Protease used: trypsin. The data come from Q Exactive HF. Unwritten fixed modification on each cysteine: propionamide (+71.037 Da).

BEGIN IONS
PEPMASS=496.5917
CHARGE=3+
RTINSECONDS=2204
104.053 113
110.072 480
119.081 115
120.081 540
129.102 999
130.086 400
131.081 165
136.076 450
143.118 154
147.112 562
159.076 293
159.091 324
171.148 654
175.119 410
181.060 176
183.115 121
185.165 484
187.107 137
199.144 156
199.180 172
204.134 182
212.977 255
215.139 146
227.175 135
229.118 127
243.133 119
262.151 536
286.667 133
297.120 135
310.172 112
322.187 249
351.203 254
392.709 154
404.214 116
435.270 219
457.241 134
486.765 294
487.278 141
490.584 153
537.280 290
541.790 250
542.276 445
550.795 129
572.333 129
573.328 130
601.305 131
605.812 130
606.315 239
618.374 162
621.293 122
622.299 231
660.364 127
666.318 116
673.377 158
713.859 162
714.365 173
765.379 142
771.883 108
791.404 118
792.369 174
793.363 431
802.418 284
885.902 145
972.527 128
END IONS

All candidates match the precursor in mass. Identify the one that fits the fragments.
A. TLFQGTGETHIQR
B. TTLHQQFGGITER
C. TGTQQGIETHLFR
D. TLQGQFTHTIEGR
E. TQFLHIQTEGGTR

It is C, TGTQQGIETHLFR. A count of matched b and y ions gives 2 for A, 2 for B, 11 for C, 2 for D and 1 for E.

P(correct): 99%
Assignments: 110.072 [imm H]; 120.081 [imm F]; 131.081 [a2]; 159.076 [b2]; 175.119 [y1]; 286.667 [y4++]; 322.187 [y2]; 392.709 [y6-H2O++]; 435.270 [y3]; 486.765 [y8++]; 490.584 [precursor-H2O+++]; 541.790 [y9-H2O++]; 542.276 [y9-NH3++]; 550.795 [y9++]; 572.333 [y4]; 606.315 [y10-NH3++]; 673.377 [y5]; 802.418 [y6]; 972.527 [y8]